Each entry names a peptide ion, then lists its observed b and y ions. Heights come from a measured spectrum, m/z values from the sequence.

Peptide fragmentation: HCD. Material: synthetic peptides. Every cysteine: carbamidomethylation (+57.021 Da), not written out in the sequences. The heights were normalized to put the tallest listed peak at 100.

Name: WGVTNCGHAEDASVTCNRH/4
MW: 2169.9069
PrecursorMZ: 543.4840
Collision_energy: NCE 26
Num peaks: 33
156.08 11 y1
244.11 28 b2
293.63 5 y4++
312.18 1 y2
343.18 7 b3
344.15 30 y5++
393.69 7 y6++
426.22 11 y3
437.20 6 y7++
466.21 4 y12+++
472.72 12 y8++
485.21 4 y13+++
530.24 4 y9++
538.56 9 y14+++
556.73 3 b10++
576.57 21 y15+++
586.25 30 y4
594.76 4 y10++
610.25 88 y16+++
614.25 4 b11++
630.28 14 y11++
643.28 37 y17+++
649.76 4 b12++
662.28 100 y18+++
687.30 58 y5
693.28 5 b13++
698.80 8 y12++
727.32 12 y13++
786.37 6 y6
807.33 12 y14++
864.35 10 y15++
873.40 4 y7
914.88 23 y16++

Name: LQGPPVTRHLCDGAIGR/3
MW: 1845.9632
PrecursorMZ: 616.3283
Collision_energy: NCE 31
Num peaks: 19
175.12 12 y1
242.15 13 b2
299.17 4 b3
396.22 1 b4
473.28 17 y5
493.78 2 b9++
577.80 1 y10++
588.31 5 y6
628.32 7 y11++
630.34 2 b11++
677.85 4 y12++
687.85 2 b12++
726.38 30 y13++
748.34 6 y7
774.91 19 y14++
803.42 100 y15++
861.42 3 y8
867.45 7 y16++
998.48 2 y9

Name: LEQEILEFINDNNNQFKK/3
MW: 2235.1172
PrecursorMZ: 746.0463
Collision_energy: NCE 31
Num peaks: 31
147.11 15 y1
243.13 100 b2
275.21 14 y2
371.19 45 b3
422.28 13 y3
446.74 5 y7++
500.24 26 b4
504.25 1 y8++
550.33 5 y4
561.27 15 y9++
613.32 13 b5
617.81 14 y10++
664.38 8 y5
691.35 36 y11++
726.40 1 b6
755.87 37 y12++
778.42 6 y6
812.41 56 y13++
855.45 5 b7
868.95 26 y14++
892.46 22 y7
933.47 17 y15++
997.50 15 y16++
1002.51 4 b8
1007.49 17 y8
1062.02 5 y17++
1121.53 49 y9
1234.62 20 y10
1381.69 15 y11
1510.73 8 y12
1623.81 3 y13